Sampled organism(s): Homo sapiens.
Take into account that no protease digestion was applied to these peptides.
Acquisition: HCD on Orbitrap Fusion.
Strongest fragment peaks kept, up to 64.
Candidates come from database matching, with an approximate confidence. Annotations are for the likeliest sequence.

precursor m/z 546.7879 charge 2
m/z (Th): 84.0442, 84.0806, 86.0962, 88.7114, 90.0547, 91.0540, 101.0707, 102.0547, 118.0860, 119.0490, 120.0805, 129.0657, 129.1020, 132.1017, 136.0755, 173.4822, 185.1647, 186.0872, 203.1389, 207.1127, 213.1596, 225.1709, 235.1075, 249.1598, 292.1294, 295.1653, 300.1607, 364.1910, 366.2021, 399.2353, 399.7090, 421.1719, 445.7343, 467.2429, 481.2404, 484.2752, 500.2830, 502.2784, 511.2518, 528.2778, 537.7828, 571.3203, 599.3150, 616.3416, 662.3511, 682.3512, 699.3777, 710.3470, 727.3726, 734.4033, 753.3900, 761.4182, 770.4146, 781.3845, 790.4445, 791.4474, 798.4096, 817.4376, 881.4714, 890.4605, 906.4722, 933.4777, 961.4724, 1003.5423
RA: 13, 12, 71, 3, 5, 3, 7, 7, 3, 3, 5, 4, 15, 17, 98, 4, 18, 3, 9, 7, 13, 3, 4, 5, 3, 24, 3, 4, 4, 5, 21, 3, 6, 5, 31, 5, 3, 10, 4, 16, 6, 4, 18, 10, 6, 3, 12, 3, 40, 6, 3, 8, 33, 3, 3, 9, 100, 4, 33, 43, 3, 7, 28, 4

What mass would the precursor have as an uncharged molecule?
From (m/z − 1.00728) × 2 we get 1091.561 Da.

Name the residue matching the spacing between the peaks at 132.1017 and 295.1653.
They sit 163.0636 apart, and that matches tyrosine (Y) (residue mass 163.0633).

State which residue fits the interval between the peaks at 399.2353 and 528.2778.
Between the peaks lies a gap of 129.0425, matching glutamate (E), for which the residue mass is 129.0426.

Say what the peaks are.
y1 +L 132.1017; y2 +Y 295.1653; y3 +A 366.2021; b3 +RLE 399.2353; b4 +E 528.2778; b5 +A 599.3150; b5++ 300.1607; b6 +Q 727.3726; b6++ 364.1910; b7 +A 798.4096; b7++ 399.7090; b8 +Y 961.4724; b8++ 481.2404; b4-NH3 511.2518; b6-NH3 710.3470; b7-NH3 781.3845; a4 500.2830; a5 571.3203; a6 699.3777; a7 770.4146; a8 933.4777; prec-H2O++ 537.7828; AY-CO internal 207.1127; AY internal 235.1075; imm E-H2O 84.0442; imm L/I 86.0962; imm Q 101.0707; imm E 102.0547; imm Y 136.0755

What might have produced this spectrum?
1) RLEEAQAYL (99%)
Apparently also in the isolation window: KLYQEVEIA (2+), giving y1 90.0547; y2 203.1389; b5 662.3511; b6 761.4182; b7 890.4605; b8 1003.5423